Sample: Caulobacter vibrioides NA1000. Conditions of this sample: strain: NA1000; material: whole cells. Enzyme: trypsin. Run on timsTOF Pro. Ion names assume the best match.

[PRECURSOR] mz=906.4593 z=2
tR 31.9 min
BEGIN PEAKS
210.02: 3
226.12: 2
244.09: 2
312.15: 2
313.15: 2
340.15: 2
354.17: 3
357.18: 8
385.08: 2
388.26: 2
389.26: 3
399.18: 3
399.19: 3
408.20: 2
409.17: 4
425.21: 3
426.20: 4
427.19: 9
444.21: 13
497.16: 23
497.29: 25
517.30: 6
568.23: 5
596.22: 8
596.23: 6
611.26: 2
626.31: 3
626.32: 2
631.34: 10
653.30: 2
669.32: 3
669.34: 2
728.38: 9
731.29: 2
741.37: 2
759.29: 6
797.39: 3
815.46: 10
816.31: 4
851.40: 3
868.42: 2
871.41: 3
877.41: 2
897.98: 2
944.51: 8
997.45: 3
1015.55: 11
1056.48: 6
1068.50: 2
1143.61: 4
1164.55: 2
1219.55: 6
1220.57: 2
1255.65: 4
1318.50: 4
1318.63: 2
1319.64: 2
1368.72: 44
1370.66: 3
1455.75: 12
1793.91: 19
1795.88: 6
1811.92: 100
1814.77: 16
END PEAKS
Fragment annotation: parent at 1811.92, y12 at 1368.72, b4 at 444.21, y13 at 1455.75, y9 at 1015.55, y5 at 631.34, y7 at 815.46, b4-NH3 at 427.19, y13^2 at 728.38, b3 at 357.18, y8 at 944.51, y4 at 517.30, y10 at 1143.61, b4-H2O at 426.20, b7 at 797.39, b6 at 669.32, b8-NH3 at 851.40, b9 at 997.45, b8 at 868.42, b2 at 244.09, b10 at 1068.50, b11-NH3 at 1164.55, int. SPQ at 313.15, b3-NH3 at 340.15, y3 at 388.26
First choice: QDISPQQAEALNEQLK
Reliability: near certain, 99%
Not ruled out: none
Mods: none
Formula: C76H126N22O29
Theoretical neutral mass: 1810.9061 Da
Precursor mass error: -1.1 ppm
Backbone bonds with an ion: 11 of 15
Protein match: Small ribosomal subunit protein bS6 (rpsF, B8GVN6)
Protein positions: 12-27
Species: Caulobacter vibrioides